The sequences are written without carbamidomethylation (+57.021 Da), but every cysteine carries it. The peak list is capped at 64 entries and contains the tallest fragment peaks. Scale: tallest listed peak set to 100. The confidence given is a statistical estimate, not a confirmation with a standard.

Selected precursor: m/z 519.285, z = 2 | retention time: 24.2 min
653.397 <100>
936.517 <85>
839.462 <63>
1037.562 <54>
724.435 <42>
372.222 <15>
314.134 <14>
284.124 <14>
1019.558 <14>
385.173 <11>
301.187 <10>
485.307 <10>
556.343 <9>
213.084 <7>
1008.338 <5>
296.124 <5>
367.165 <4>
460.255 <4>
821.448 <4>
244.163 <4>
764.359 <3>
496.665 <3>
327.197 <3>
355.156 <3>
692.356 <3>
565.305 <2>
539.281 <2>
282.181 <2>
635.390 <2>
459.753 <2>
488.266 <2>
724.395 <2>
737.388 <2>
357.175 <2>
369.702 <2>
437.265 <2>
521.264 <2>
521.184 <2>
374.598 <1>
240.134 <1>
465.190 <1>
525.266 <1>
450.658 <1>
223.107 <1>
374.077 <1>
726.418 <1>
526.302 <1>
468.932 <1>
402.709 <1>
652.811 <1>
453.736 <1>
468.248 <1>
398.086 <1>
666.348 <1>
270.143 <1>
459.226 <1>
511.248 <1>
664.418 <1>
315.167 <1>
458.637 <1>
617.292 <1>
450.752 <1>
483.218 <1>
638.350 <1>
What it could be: {"TPDAPALAGPK": "99%"}
Chemical formula: C46H76N12O15
Calculated monoisotopic mass: 1036.5553 Da
Share of listed intensity explained: 85%
Backbone bonds with an ion: 9 of 10
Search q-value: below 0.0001
Taxon: Caulobacter vibrioides
Observed mass: 1036.555 Da
Residues the ladder does not order: P10-K11
Annotated peaks: 244.163 y_2, 301.187 y_3, 372.222 y_4, 485.307 y_5, 556.343 y_6, 653.397 y_7, 327.197 y_7++, 724.435 y_8, 839.462 y_9, 936.517 y_10, 314.134 b_3, 385.173 b_4, 666.348 b_7, 737.388 b_8, 821.448 y_9-H2O, 459.753 y_10-H2O++, 460.255 y_10-NH3++, 296.124 b_3-H2O, 367.165 b_4-H2O, 357.175 a_4, 638.350 a_7, 1037.562 parent, 240.134 int(APA), 282.181 int(PAL), 284.124 int(PDA)

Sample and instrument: Source organism: Caulobacter vibrioides NA1000. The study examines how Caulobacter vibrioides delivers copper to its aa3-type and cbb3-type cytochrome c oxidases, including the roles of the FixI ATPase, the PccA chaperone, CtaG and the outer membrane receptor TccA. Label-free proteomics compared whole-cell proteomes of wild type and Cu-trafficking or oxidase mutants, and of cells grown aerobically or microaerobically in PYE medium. The sample was digested using trypsin. The instrument used was timsTOF Pro.